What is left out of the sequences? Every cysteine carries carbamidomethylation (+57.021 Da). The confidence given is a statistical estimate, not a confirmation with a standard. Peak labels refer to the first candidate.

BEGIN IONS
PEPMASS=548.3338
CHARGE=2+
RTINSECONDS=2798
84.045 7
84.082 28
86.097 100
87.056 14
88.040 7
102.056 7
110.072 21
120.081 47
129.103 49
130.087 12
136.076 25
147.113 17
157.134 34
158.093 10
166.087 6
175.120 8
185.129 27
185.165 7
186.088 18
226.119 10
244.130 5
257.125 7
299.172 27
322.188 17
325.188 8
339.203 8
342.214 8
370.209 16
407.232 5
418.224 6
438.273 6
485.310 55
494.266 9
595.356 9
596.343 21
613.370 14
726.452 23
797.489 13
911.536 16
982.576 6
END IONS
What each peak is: y1 147.113, y5 485.310, y6 613.370, y7 726.452, y8 797.489, y9 911.536, y10 982.576, b2 185.129, b3 299.172, b4 370.209, y1-H2O 129.103, y1-NH3 130.087, y6-NH3 596.343, a2 157.134, a4 342.214, internal AN-CO 158.093, internal AN 186.088, internal QP 226.119, internal ANA 257.125, internal IQP 339.203, Imm-Q-NH3 84.045, Imm-K-NH3 84.082, Imm-L/I 86.097, Imm-N 87.056
Shortlist:
  LANAIQPGAIK, 0.99
Monoisotopic mass: 1094.6448 Da
Precursor mass error: +7.5 ppm
Share of listed intensity explained: 73%
Bond coverage: 7 of 10
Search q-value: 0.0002
Order taken from the database: P7-I10

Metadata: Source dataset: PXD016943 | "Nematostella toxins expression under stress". Species of origin: Nematostella vectensis. Sample conditions: material: whole polyps (3 females pooled); strain: North Carolina population; treatment: control (20 °C, normal conditions). The protein sample was treated with trypsin for digestion. Instrument = Q Exactive; fragmentation = HCD.